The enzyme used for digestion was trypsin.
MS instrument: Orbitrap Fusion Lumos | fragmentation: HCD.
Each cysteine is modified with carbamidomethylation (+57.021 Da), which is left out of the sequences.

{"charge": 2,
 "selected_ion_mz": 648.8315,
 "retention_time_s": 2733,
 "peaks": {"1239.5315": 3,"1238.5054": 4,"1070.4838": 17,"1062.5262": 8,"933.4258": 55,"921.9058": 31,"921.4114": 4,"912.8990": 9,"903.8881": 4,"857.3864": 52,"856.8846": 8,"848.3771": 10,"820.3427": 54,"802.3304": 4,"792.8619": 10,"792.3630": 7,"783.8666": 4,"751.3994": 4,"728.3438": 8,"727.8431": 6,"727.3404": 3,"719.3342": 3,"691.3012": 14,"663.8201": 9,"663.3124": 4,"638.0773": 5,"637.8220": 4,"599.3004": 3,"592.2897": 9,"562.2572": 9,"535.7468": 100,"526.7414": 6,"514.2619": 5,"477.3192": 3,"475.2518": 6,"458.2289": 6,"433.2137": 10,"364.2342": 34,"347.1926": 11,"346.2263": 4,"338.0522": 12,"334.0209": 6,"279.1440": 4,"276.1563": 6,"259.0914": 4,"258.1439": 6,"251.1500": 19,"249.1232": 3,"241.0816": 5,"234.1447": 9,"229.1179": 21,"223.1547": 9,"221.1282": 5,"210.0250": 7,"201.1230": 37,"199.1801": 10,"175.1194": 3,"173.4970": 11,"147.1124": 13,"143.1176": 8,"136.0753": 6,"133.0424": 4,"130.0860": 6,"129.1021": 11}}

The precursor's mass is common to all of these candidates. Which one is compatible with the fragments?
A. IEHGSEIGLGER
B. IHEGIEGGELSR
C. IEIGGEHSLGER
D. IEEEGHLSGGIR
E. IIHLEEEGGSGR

Option E.

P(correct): 0.99
Peak identities:
m/z 535.7468: y10 2+
m/z 933.4258: y9
m/z 820.3427: y8
m/z 364.2342: b3
m/z 251.1500: internal IH
m/z 1070.4838: y10
m/z 691.3012: y7
m/z 199.1801: a2
m/z 433.2137: y5
m/z 592.2897: y11 2+
m/z 223.1547: internal IH-CO
m/z 562.2572: y6
m/z 526.7414: y10-H2O 2+
m/z 241.0816: internal EE-H2O
m/z 259.0914: internal EE
m/z 802.3304: y8-H2O
m/z 346.2263: b3-H2O
m/z 175.1194: y1
m/z 477.3192: b4